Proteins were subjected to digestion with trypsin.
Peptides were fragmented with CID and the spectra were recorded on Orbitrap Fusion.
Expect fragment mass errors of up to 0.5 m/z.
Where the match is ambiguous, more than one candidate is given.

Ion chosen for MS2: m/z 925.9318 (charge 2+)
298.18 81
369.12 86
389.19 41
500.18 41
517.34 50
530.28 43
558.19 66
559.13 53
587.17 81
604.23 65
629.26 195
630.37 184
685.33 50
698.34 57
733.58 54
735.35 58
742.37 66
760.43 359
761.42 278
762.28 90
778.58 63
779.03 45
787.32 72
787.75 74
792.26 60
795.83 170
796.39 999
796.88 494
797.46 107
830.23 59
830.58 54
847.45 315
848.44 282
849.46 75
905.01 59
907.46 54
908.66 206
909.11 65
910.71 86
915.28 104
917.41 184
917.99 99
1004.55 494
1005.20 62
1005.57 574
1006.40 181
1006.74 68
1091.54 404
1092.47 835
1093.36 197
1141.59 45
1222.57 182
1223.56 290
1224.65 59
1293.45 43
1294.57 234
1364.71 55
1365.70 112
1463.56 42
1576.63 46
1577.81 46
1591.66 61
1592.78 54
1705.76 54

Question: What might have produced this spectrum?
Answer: FLPEAAMSPDGMNTLEK
Match confidence: 99%

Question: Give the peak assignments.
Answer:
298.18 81 none
369.12 86 none
389.19 41 y3
500.18 41 none
517.34 50 none
530.28 43 a5
558.19 66 b5
559.13 53 none
587.17 81 none
604.23 65 y5
629.26 195 b6
630.37 184 none
685.33 50 none
698.34 57 none
733.58 54 none
735.35 58 y6
742.37 66 b7-H2O
760.43 359 b7
761.42 278 none
762.28 90 none
778.58 63 none
779.03 45 none
787.32 72 none
787.75 74 none
792.26 60 none
795.83 170 y15²⁺
796.39 999 none
796.88 494 none
797.46 107 none
830.23 59 none
830.58 54 none
847.45 315 b8
848.44 282 none
849.46 75 none
905.01 59 none
907.46 54 y8
908.66 206 none
909.11 65 none
910.71 86 none
915.28 104 none
917.41 184 none
917.99 99 none
1004.55 494 y9
1005.20 62 none
1005.57 574 none
1006.40 181 none
1006.74 68 none
1091.54 404 y10
1092.47 835 none
1093.36 197 none
1141.59 45 none
1222.57 182 y11
1223.56 290 none
1224.65 59 none
1293.45 43 none
1294.57 234 none
1364.71 55 y13
1365.70 112 none
1463.56 42 none
1576.63 46 none
1577.81 46 none
1591.66 61 none
1592.78 54 none
1705.76 54 none